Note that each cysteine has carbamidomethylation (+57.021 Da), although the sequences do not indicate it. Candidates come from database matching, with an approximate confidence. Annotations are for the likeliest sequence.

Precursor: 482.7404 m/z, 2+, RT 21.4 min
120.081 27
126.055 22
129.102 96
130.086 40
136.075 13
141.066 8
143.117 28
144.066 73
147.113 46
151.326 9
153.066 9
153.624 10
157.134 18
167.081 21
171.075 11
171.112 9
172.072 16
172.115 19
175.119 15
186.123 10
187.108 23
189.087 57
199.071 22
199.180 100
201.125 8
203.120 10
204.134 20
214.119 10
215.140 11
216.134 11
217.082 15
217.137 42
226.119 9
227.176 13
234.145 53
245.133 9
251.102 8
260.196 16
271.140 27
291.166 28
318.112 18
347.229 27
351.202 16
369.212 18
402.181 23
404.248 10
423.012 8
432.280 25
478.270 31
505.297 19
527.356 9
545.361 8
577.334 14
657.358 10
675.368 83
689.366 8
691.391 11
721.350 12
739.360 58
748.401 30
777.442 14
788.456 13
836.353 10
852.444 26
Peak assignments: 129.10 -> y(1)-18, 130.09 -> y(1)-17, 147.11 -> y(1), 189.09 -> a(2), 199.07 -> b(2)-18, 216.13 -> y(2)-18, 217.08 -> b(2), 234.15 -> y(2), 271.14 -> int GNV, 347.23 -> y(3), 402.18 -> int GNVM, 478.27 -> y(4), 577.33 -> y(5), 748.40 -> y(7)
Best candidate: DTGNVMISK (0.99)
Mods: none; Molecular formula: C39H69N11O15S; Monoisotopic mass: 963.4695 Da; Intensity explained: 33%; Residues the ladder does not order: D1-T2, G3-N4

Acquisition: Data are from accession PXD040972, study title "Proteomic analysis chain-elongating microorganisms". Experimental condition: organism: Clostridium kluyveri-dominated enrichment culture; material: cell pellet; medium: mineral medium. Enzymatic digestion was performed using trypsin. Fragmentation by HCD; spectra measured on Q Exactive.